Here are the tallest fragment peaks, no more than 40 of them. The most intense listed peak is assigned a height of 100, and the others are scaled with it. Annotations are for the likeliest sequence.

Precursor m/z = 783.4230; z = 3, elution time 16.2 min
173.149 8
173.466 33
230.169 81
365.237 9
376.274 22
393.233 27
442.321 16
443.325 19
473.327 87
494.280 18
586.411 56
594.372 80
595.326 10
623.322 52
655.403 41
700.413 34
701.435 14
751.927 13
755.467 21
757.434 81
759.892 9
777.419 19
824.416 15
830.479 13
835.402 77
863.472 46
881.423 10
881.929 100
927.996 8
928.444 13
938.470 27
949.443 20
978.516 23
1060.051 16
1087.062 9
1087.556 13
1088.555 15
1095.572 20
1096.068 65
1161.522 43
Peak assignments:
230.169 cleaved tag
365.237 a1
376.274 y1
393.233 b1
473.327 y2
494.280 b2
586.411 y3
594.372 y6^2+
595.326 a3
623.322 b3
700.413 y8^2+
701.435 y4
757.434 y9^2+
759.892 b9^2+
777.419 parent-H2O^3+
824.416 b10^2+
830.479 y5
835.402 b5
863.472 y11^2+
881.929 b11^2+
927.996 y12^2+
938.470 b12^2+
949.443 b6
978.516 y13^2+
1161.522 b8
Sequence: [TMT6plex]-YTEPDNPDK[TMT6plex]EDIPK[TMT6plex] (high)
Formula: C96[13C]12H169N20[15N]3O34 | Calculated mass: 2347.2516 Da | Bonds covered: 11 of 13 | Protein match: RHO1 GDP-GTP exchange protein 1-like protein (CTHT_0008080, G0RZY6) | Protein positions: 735-748 | Species: Chaetomium thermophilum

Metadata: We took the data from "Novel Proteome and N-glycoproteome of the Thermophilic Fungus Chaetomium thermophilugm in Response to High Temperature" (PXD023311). Biological source: Thermochaetoides thermophila. Sample conditions: strain: CGMCC 3.17990; material: mycelium; medium: CCM medium; time: 3 days growth; temperature: 30, 50 and 55 °C mixed in one TMT set; fraction: 4. Protease: trypsin. The instrument was Q Exactive Plus, and the fragmentation method was HCD.